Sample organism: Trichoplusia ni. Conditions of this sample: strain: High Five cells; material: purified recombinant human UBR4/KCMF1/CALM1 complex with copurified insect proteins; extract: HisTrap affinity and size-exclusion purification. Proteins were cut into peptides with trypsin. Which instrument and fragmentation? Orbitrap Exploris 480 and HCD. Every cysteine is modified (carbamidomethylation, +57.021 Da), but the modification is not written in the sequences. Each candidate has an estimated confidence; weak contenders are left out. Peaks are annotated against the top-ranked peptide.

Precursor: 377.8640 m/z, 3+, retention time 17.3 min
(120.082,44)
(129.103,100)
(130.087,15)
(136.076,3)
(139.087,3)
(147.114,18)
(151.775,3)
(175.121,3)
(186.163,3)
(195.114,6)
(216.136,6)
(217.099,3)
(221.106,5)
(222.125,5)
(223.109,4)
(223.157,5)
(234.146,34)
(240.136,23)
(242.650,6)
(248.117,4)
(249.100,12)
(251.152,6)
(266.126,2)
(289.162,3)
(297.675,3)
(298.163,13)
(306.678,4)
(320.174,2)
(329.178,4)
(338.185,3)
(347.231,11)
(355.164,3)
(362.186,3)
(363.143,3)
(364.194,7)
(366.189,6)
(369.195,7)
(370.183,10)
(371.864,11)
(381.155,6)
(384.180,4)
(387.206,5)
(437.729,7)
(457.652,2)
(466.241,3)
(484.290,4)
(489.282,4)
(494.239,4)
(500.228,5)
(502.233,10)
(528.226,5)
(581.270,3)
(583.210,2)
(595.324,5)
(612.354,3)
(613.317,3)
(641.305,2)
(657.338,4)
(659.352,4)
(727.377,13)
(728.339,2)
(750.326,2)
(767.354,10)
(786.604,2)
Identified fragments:
mz,ion
120.082,imm. F
129.103,y1-H2O+
130.087,y1-NH3+
147.114,y1+
216.136,y2-H2O+
223.157,int(HI-CO)
234.146,y2+
240.136,b2-H2O+
242.650,y4++
251.152,int(HI)
266.126,int(QH)
297.675,y5-H2O++
298.163,y5-NH3++
306.678,y5++
320.174,int(HIS-H2O)
338.185,int(HIS)
347.231,y3+
364.194,y6++
371.864,precursor-H2O+++
381.155,int(DQH)
384.180,b6-H2O++
387.206,b3-H2O+
437.729,y7++
466.241,int(QHIS)
484.290,y4+
494.239,int(DQHI)
502.233,b4-H2O+
528.226,int(FDQH)
595.324,y5-NH3+
612.354,y5+
727.377,y6+
767.354,b6-H2O+
Best match: EKFDQHISK
How sure: 0.99
Theoretical neutral mass: 1130.5720 Da
Matched intensity: 75%
Protein match: Rho-associated protein kinase let-502 (LOC113493196, A0A7E5VF05)
Protein's organism: Trichoplusia ni
Residues the ladder does not order: E1-K2